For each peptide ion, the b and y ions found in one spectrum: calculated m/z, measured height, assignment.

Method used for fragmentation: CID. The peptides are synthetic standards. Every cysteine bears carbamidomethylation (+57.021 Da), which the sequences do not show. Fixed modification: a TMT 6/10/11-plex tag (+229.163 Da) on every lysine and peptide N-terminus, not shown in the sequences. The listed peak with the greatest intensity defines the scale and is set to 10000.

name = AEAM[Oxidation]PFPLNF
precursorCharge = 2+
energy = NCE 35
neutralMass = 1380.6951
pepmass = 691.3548
# peak_mz	Abundance	Annotation
280.129	806	y2
490.266	5969	y4
501.287	323	b3
648.322	3224	b4
734.387	2258	y6
892.444	10000	b6
1102.580	1774	b8
//

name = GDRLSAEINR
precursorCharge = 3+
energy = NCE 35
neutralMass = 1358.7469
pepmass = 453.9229
# peak_mz	Abundance	Annotation
175.119	900	y1
266.148	400	y4(2+)
279.664	1899	b3(2+)
287.192	100	b1
289.162	300	y2
336.206	200	b4(2+)
345.182	200	y6(2+)
379.722	300	b5(2+)
401.725	700	y7(2+)
402.219	4099	b2
415.240	800	b6(2+)
479.775	10000	y8(2+)
531.289	1200	y4
536.303	1600	b8(2+)
537.289	800	y9(2+)
558.320	100	b3
593.325	3799	b9(2+)
602.326	6401	y5
671.404	300	b4
689.358	1100	y6
802.442	700	y7
//

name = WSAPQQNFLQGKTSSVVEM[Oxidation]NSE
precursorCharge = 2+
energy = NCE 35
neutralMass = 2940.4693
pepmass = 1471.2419
# peak_mz	Abundance	Annotation
416.250	606	b1
503.282	3333	b2
574.319	3635	b3
799.430	1515	b5
910.382	909	y8
922.515	1515	b12(2+)
927.489	2424	b6
950.980	606	y15(2+)
973.038	1212	b13(2+)
1008.001	606	y16(2+)
1016.554	1818	b14(2+)
1041.531	2424	b7
1060.070	1818	b15(2+)
1072.031	606	y17(2+)
1098.462	606	y10
1109.605	7881	b16(2+)
1159.139	6060	b17(2+)
1184.586	2424	y19(2+)
1188.600	3333	b8
1220.105	606	y20(2+)
1223.660	10000	b18(2+)
1297.178	909	b19(2+)
1301.684	3333	b9
1354.199	4546	b20(2+)
1397.715	2424	b21(2+)
1429.743	5757	b10
1486.764	606	b11
1512.741	3635	y12
1640.800	909	y13
1753.884	909	y14
1844.022	909	b12
1900.952	303	y15
1945.070	1515	b13
//

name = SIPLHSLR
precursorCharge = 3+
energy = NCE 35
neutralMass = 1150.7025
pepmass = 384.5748
# peak_mz	Abundance	Annotation
175.119	700	y1
256.651	8198	y4(2+)
288.203	600	y2
317.202	300	b1
361.719	1400	y6(2+)
375.235	8101	y3
389.245	1100	b5(2+)
418.261	100	y7(2+)
430.286	10000	b2
432.761	800	b6(2+)
489.303	200	b7(2+)
512.294	8301	y4
527.339	200	b3
625.378	800	y5
640.423	7798	b4
722.431	200	y6
//

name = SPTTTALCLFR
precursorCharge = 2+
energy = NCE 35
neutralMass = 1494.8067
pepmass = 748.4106
# peak_mz	Abundance	Annotation
317.202	3701	b1
322.187	200	y2
435.271	200	y3
515.303	300	b3
590.313	300	y10(2+)
595.302	500	y4
616.350	600	b4
708.386	600	y5
717.398	1100	b5
779.423	900	y6
788.435	1400	b6
880.471	700	y7
901.519	1700	b7
981.519	700	y8
1061.550	1300	b8
1082.566	600	y9
1174.634	1100	b9
1179.619	10000	y10
1321.702	1000	b10
//